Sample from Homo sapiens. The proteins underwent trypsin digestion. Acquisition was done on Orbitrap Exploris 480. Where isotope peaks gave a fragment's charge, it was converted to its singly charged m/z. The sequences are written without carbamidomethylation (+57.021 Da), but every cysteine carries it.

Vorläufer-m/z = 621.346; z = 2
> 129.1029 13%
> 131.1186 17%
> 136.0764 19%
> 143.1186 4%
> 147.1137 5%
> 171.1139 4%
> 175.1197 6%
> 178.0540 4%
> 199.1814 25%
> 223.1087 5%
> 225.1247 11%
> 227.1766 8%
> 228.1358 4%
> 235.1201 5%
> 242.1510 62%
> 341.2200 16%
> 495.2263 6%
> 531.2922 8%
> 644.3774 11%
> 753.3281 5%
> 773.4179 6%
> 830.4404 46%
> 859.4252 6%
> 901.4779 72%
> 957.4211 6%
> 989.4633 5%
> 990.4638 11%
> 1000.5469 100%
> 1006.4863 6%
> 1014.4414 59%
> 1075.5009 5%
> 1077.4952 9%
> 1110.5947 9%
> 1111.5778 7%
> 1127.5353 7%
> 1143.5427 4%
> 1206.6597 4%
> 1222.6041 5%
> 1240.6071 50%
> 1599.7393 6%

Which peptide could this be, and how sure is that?
LQVAGEITTGPR (99%)

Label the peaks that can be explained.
{"y1": 175.1197, "y5": 531.2922, "y6": 644.3774, "y7": 773.4179, "y8": 830.4404, "y9": 901.4779, "y10": 1000.5469, "b2": 242.1510, "b3": 341.2200, "y11-H2O": 1110.5947, "y11-NH3": 1111.5778, "b2-NH3": 225.1247, "int. VA-CO": 143.1186, "int. VA": 171.1139, "int. QV": 228.1358}

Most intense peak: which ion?
m/z 1000.5469 is y10: the last 10 residues (VAGEITTGPR), charge 1+.